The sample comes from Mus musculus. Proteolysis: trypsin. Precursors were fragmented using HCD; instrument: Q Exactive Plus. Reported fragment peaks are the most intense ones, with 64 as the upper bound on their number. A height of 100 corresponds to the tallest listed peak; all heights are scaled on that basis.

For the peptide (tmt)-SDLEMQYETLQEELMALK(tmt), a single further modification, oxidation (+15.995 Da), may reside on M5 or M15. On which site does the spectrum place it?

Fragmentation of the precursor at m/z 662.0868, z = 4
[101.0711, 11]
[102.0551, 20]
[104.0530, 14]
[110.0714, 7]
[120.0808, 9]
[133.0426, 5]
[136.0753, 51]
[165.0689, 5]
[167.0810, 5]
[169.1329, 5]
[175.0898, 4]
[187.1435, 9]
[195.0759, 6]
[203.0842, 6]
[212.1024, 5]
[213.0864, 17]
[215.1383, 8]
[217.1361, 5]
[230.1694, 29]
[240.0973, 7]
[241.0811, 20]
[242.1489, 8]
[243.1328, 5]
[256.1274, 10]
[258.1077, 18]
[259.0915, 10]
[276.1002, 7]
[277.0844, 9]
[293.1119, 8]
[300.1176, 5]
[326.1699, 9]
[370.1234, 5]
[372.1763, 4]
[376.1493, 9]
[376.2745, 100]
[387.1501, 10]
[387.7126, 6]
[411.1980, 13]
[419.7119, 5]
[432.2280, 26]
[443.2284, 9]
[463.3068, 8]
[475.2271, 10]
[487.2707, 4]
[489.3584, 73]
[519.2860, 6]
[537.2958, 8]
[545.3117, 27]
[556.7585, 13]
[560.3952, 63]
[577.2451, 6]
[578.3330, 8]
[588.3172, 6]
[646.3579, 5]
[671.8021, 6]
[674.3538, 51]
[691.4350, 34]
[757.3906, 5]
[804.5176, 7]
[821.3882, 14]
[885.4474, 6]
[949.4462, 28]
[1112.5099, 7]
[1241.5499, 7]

The assignment to M5 agrees with y4 at 691.4350, b5 at 821.3882 and b6 at 949.4462, while the assignment to M15 does not. The site turns out to be M5: (tmt)-SDLEM(ox)QYETLQEELMALK(tmt).

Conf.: almost certain, 99%
Peak annotations:
y1: 376.27
y2: 489.36
y3: 560.40
imm Y: 136.08
b4: 674.35
y4: 691.44
whole tag: 230.17
b6: 949.45
b3: 545.31
b2: 432.23
int EE-H2O: 241.08
imm E: 102.06
int QE: 258.11
b5: 821.39
imm M: 104.05
imm Q: 101.07
int QEE: 387.15
int EE: 259.09
int TL-CO: 187.14
int EM(ox): 277.08
int YE: 293.11
int LQ: 242.15
int TL: 215.14
b8: 1241.55
y5: 804.52
int M(ox)Q: 276.10
int QE-H2O: 240.10
b7: 1112.51
int MA: 203.08
b6-CH4SO: 885.45
b5-CH4SO: 757.39
a4: 646.36
int LE: 243.13
int EEL: 372.18
int MA-CO: 175.09